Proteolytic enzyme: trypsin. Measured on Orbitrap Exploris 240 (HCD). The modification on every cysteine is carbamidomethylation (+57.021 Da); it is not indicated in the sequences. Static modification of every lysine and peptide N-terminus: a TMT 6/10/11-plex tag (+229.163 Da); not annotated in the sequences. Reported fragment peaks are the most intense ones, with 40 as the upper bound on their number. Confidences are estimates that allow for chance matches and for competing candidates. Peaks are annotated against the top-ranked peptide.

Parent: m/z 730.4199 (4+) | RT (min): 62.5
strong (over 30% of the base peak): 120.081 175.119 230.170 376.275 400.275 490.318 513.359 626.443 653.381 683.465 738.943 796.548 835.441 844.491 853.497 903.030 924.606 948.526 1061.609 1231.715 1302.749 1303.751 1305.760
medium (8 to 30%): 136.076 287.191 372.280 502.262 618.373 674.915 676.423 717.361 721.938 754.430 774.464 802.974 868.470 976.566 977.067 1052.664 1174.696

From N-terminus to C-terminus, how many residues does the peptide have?
It has 20 residues.

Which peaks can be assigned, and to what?
y1 +K at 376.275; y2 +N at 490.318; y3 +Y at 653.381; y4 +T at 754.430; y5 +N at 868.470; b4 at 676.423; b7^2+ +SDK at 618.373; b8^2+ +L at 674.915; b9^2+ +Q at 738.943; b10^2+ +A at 774.464; b11^2+ +G at 802.974; b12^2+ +T at 853.497; b13^2+ +V at 903.030; b14^2+ +F at 976.566; b12-H2O^2+ at 844.491; Imm-F at 120.081; Imm-Y at 136.076; cleaved tag at 230.170; b14^2+ iso1 at 977.067

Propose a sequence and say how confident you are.
ALYVSDKLQAGTVFVNTYNK
Confidence: highly likely, 95%
Other candidates: none close

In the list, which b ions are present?
b4, b7, b8, b9, b10, b11, b12, b13 and b14.